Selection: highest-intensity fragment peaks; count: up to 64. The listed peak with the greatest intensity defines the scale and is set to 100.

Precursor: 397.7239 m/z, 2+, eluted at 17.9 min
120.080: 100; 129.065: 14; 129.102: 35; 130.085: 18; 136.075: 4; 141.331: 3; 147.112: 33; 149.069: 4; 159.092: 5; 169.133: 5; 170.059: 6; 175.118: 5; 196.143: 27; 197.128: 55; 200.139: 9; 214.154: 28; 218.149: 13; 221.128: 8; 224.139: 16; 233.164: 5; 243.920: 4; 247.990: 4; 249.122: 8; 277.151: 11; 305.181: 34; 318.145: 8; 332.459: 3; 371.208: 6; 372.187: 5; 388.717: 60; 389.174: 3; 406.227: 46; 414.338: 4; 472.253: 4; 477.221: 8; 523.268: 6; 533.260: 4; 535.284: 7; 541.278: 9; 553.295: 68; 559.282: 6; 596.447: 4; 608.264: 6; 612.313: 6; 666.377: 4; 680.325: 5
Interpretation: QIFTSAK
Estimated confidence: 99%
Mods: none
Calculated monoisotopic mass: 793.4334 Da
Backbone bonds with an ion: 6 of 6
Protein match: Hydroxysteroid dehydrogenase-like protein 2 (dhs-6, Q09979)
Position in protein: 308-314
Observed mass: 793.433 Da
Peak assignments: 120.08 [Imm-F], 129.10 [y1-H2O], 130.09 [y1-NH3], 147.11 [y1], 200.14 [y2-H2O], 214.15 [a2], 218.15 [y2], 221.13 [internal-FT-CO], 224.14 [b2-H2O], 249.12 [internal-FT], 277.15 [y5²⁺], 305.18 [y3], 371.21 [b3-H2O], 372.19 [b3-NH3], 388.72 [parent-H2O²⁺], 406.23 [y4], 472.25 [b4-H2O], 535.28 [y5-H2O], 553.30 [y5], 559.28 [b5-H2O], 666.38 [y6]

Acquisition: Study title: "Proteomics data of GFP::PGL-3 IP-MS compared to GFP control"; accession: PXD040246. Sample origin: Caenorhabditis elegans. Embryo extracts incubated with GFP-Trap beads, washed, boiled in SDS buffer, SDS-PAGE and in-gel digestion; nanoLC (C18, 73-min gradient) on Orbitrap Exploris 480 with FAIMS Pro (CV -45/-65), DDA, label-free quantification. The sample: material: embryos; treatment: heat stress (26 °C); extract: GFP-Trap immunoprecipitation. The proteins had been digested by trypsin. Spectra were acquired by HCD fragmentation; the instrument was Orbitrap Exploris 480.